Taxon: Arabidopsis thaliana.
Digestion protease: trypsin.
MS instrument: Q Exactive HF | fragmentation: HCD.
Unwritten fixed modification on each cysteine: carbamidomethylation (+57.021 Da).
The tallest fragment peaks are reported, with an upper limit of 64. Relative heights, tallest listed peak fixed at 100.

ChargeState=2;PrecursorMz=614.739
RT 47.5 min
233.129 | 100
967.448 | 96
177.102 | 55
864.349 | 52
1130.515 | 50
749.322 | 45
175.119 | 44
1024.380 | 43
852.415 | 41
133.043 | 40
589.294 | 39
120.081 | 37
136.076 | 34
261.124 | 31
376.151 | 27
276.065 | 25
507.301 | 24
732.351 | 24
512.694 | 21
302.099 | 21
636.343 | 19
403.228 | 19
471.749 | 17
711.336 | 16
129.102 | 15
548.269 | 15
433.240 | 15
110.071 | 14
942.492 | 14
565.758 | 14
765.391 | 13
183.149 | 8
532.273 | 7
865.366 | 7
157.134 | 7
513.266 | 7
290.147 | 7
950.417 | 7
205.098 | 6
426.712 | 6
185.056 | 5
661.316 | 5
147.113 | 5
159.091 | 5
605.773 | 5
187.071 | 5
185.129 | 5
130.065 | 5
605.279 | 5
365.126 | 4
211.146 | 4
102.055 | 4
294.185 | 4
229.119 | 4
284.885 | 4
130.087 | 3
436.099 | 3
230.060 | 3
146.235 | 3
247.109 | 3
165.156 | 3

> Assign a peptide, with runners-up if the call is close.
GFCDCGELDR (firm)

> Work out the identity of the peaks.
imm. E (102.055) | imm. F (120.081) | imm. C(cam) (133.043) | y1 (175.119) | a2 (177.102) | b2 (205.098) | y2 (290.147) | b3 (365.126) | y3 (403.228) | y8^2 (512.694) | y4 (532.273) | y5 (589.294) | y6 (749.322) | y7 (864.349) | y8 (1024.380)

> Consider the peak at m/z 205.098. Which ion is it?
The ion observed at m/z 205.098 is b2. It represents the first 2 residues (GF), charge 1+.